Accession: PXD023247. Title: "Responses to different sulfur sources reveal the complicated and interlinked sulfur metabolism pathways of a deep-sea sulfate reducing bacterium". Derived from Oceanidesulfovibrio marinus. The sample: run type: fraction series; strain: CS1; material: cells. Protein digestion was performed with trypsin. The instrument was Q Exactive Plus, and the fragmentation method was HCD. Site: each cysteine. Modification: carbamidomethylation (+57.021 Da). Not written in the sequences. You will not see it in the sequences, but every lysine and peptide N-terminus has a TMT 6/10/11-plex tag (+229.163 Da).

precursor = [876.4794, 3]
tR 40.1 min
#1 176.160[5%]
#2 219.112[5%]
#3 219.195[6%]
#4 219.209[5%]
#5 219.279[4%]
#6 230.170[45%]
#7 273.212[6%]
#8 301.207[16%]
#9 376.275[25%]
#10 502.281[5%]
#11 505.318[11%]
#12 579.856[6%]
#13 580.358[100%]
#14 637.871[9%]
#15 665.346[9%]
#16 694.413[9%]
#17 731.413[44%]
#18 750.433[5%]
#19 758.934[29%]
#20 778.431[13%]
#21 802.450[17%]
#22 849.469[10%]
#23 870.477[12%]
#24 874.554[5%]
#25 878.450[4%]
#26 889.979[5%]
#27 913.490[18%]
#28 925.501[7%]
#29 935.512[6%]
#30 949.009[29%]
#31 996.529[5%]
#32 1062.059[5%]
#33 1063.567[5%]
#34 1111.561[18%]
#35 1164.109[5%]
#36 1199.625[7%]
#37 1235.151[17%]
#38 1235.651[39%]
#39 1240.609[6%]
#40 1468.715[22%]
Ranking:
#1 AGGSYIAFDEIDKAPEEK (prob. 99%)
PTMs: only the fixed ones | Molecular formula: C110[13C]12H190N23[15N]3O37 | Calculated monoisotopic mass: 2626.4099 Da | Precursor mass error: +2.5 ppm | Share of listed intensity explained: 83% | Bond coverage: 14 of 17 | From protein: Elongation factor Tu (tuf, A0ABX6NCX7) | Protein positions: 40-57 | Species: Oceanidesulfovibrio marinus | Residues the ladder does not order: G2-S4, P15-E16
Fragment assignments:
#1 176.160[5%] = unknown
#2 219.112[5%] = AF internal
#3 219.195[6%] = unknown
#4 219.209[5%] = unknown
#5 219.279[4%] = unknown
#6 230.170[45%] = tag ion
#7 273.212[6%] = a1
#8 301.207[16%] = b1
#9 376.275[25%] = y1
#10 502.281[5%] = b4
#11 505.318[11%] = y2
#12 579.856[6%] = unknown
#13 580.358[100%] = y6++
#14 637.871[9%] = y7++
#15 665.346[9%] = b5
#16 694.413[9%] = y8++
#17 731.413[44%] = y4
#18 750.433[5%] = a6
#19 758.934[29%] = y9++
#20 778.431[13%] = b6
#21 802.450[17%] = y5
#22 849.469[10%] = b7
#23 870.477[12%] = prec-H2O+++
#24 874.554[5%] = unknown
#25 878.450[4%] = unknown
#26 889.979[5%] = y11++
#27 913.490[18%] = b13++
#28 925.501[7%] = y12++
#29 935.512[6%] = unknown
#30 949.009[29%] = b14++
#31 996.529[5%] = b8
#32 1062.059[5%] = b16++
#33 1063.567[5%] = y14++
#34 1111.561[18%] = b9
#35 1164.109[5%] = y17++
#36 1199.625[7%] = unknown
#37 1235.151[17%] = unknown
#38 1235.651[39%] = unknown
#39 1240.609[6%] = b10
#40 1468.715[22%] = b12